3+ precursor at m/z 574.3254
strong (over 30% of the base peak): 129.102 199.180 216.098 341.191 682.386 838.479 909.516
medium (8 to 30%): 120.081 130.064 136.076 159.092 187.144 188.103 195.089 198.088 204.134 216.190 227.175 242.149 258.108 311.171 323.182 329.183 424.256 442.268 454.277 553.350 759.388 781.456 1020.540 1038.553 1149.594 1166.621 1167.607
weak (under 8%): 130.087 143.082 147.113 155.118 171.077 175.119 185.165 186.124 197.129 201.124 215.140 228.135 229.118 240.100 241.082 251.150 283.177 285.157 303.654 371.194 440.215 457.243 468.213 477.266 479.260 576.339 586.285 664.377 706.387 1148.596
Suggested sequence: LINTIQEAGVEVIHGK - 99%
Intensity explained: 82%
Bond coverage: 13 of 15
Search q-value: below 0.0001
Protein match: Ribonuclease J (rnj, A0AAX1K145)
Precursor neutral mass: 1719.954 Da
Identified fragments: 199.180: a2, 341.191: y3, 838.479: y8, 682.386: y6, 216.098: int NT, 909.516: y9, 129.102: y1-18, 1038.553: y10, 1149.594: y11-17, 454.277: y4, 227.175: b2, 311.171: int INT-18, 204.134: y2, 198.088: int NT-18, 553.350: y5, 188.103: int NT-28, 329.183: int INT, 1166.621: y11, 187.144: int TI-28, 424.256: b4-18, 258.108: int QE, 442.268: b4, 242.149: int IQ, 323.182: y3-18, 781.456: y7, 1020.540: y10-18, 195.089: int HG, 147.113: y1, 664.377: y6-18, 228.135: int IN, 197.129: int TI-18, 186.124: y2-18, 479.260: int EVIH, 251.150: int IH, 457.243: int NTIQ, 371.194: int IQE, 240.100: int QE-18, 201.124: int VE-28, 229.118: int VE, 130.087: y1-17, 215.140: int TI, 1148.596: y11-18

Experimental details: The analysed material came from Streptococcus mutans serotype C. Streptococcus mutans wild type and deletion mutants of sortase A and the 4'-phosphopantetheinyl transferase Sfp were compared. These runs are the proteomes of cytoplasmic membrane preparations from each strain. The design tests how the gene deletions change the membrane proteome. Protease for the digest: trypsin. Mass spectrometer used: Q Exactive HF.